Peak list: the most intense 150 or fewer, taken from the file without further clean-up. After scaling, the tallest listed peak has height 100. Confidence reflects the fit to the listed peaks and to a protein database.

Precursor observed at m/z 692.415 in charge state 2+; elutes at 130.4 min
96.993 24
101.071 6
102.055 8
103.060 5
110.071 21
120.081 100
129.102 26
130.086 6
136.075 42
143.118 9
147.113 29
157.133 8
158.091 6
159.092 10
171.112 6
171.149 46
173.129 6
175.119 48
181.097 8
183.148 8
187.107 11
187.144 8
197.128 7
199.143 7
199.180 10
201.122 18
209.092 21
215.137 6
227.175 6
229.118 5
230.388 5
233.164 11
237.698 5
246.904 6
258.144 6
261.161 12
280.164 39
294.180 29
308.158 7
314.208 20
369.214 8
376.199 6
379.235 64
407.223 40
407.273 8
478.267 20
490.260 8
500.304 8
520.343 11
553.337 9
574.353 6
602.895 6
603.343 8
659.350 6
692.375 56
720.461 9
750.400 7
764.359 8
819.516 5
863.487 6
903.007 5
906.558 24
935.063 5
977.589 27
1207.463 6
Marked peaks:
immonium F: 120.08
a(4): 379.24
b(4): 407.22
a(3): 280.16
y(2): 294.18
y(1): 147.11
y(9): 977.59
y(1)-H2O: 129.10
y(8): 906.56
b(2): 209.09
internal-SLL: 314.21
b(5): 478.27
y(4): 520.34
y(6): 720.46
a(2): 181.10
y(3): 407.27
b(3): 308.16
y(1)-NH3: 130.09
internal-VAS: 258.14
immonium Q: 101.07
y(7): 819.52
Assignment: (pyro)-QPVVASVSLLIFK (0.99)
PTMs: cyclisation to pyroglutamate on the N-terminus | Monoisotopic mass: 1382.8173 Da | Bond coverage: 10 of 12 | Species: Homo sapiens | Neutral mass: 1382.815 Da | Order not fixed by the main ion series: Q1-P2, S8-L9

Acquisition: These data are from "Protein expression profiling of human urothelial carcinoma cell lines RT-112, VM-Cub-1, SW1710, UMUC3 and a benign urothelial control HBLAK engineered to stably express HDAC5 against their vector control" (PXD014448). Taxonomy: Homo sapiens. Conditions of this sample: strain: VM-CUB-1; material: cultured cells; genotype: HDAC5 overexpression (lentiviral); health: urothelial carcinoma; medium: DMEM GlutaMAX with 10% fetal calf serum. Enzyme: trypsin. Instrument = Q Exactive; fragmentation = HCD.